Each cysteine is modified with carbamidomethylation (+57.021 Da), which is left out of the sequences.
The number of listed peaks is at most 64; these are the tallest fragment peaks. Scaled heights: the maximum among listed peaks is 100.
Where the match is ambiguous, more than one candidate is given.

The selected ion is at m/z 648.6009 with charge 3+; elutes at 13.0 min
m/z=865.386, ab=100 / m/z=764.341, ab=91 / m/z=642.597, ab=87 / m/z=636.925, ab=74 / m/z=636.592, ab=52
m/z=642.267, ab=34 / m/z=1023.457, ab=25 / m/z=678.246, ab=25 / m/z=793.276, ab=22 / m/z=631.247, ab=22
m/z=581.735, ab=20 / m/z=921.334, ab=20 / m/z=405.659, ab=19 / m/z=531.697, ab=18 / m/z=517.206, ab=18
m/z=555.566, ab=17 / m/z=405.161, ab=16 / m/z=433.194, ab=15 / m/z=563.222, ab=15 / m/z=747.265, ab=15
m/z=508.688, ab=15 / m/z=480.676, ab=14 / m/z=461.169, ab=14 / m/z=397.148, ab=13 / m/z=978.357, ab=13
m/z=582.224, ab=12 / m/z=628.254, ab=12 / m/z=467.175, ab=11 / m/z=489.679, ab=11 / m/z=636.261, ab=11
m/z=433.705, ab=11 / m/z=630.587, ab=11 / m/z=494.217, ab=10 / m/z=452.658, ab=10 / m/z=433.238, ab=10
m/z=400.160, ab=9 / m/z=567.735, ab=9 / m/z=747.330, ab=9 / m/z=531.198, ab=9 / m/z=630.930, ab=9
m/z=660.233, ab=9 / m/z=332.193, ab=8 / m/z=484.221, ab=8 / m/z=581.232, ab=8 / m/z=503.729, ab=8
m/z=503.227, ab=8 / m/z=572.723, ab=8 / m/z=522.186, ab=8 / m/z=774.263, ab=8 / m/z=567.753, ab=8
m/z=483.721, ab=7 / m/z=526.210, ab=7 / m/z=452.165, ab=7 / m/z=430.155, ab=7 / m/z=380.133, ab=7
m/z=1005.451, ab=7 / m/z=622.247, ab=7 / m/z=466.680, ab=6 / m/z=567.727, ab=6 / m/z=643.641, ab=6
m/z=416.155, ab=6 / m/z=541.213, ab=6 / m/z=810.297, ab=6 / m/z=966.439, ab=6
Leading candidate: FDHYDN[+0.9840]QGTTDDTTGQK
Certainty: 98%
Mods: deamidation on N6
Formula: C80H114N22O35
Monoisotopic mass: 1942.7817 Da
Precursor error: -0.4 ppm
Matched intensity: 55%
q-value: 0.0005
Annotation:
m/z=865.386, ab=100, ion=y8 / m/z=764.341, ab=91, ion=y7 / m/z=642.597, ab=87, ion=p-H2O+++ / m/z=636.925, ab=74, ion=? / m/z=636.592, ab=52, ion=?
m/z=642.267, ab=34, ion=? / m/z=1023.457, ab=25, ion=y10 / m/z=678.246, ab=25, ion=b5 / m/z=793.276, ab=22, ion=b6 / m/z=631.247, ab=22, ion=?
m/z=581.735, ab=20, ion=? / m/z=921.334, ab=20, ion=b7 / m/z=405.659, ab=19, ion=? / m/z=531.697, ab=18, ion=b9-NH3++ / m/z=517.206, ab=18, ion=?
m/z=555.566, ab=17, ion=? / m/z=405.161, ab=16, ion=? / m/z=433.194, ab=15, ion=y8++ / m/z=563.222, ab=15, ion=b4 / m/z=747.265, ab=15, ion=b13-H2O++
m/z=508.688, ab=15, ion=? / m/z=480.676, ab=14, ion=b8-H2O++ / m/z=461.169, ab=14, ion=b7++ / m/z=397.148, ab=13, ion=? / m/z=978.357, ab=13, ion=b8
m/z=582.224, ab=12, ion=? / m/z=628.254, ab=12, ion=? / m/z=467.175, ab=11, ion=? / m/z=489.679, ab=11, ion=b8++ / m/z=636.261, ab=11, ion=?
m/z=433.705, ab=11, ion=? / m/z=630.587, ab=11, ion=? / m/z=494.217, ab=10, ion=? / m/z=452.658, ab=10, ion=b7-NH3++ / m/z=433.238, ab=10, ion=y4
m/z=400.160, ab=9, ion=b3 / m/z=567.735, ab=9, ion=? / m/z=747.330, ab=9, ion=? / m/z=531.198, ab=9, ion=b9-H2O++ / m/z=630.930, ab=9, ion=?
m/z=660.233, ab=9, ion=b5-H2O / m/z=332.193, ab=8, ion=y3 / m/z=484.221, ab=8, ion=y9++ isotope / m/z=581.232, ab=8, ion=? / m/z=503.729, ab=8, ion=y10-H2O++ isotope
m/z=503.227, ab=8, ion=y10-H2O++ / m/z=572.723, ab=8, ion=? / m/z=522.186, ab=8, ion=? / m/z=774.263, ab=8, ion=? / m/z=567.753, ab=8, ion=y11-NH3++
m/z=483.721, ab=7, ion=y9++ / m/z=526.210, ab=7, ion=? / m/z=452.165, ab=7, ion=b7-H2O++ / m/z=430.155, ab=7, ion=? / m/z=380.133, ab=7, ion=?
m/z=1005.451, ab=7, ion=y10-H2O / m/z=622.247, ab=7, ion=? / m/z=466.680, ab=6, ion=? / m/z=567.727, ab=6, ion=? / m/z=643.641, ab=6, ion=?
m/z=416.155, ab=6, ion=int. DHY / m/z=541.213, ab=6, ion=? / m/z=810.297, ab=6, ion=? / m/z=966.439, ab=6, ion=y9

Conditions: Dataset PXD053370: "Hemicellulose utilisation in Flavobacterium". The biological source of the sample is Flavobacterium sp. F52. The sample: strain: DSM2064 (UW101); material: whole cells; medium: minimal A medium with xyloglucan. Proteins were proteolysed with trypsin. Analysis was carried out on Orbitrap Fusion.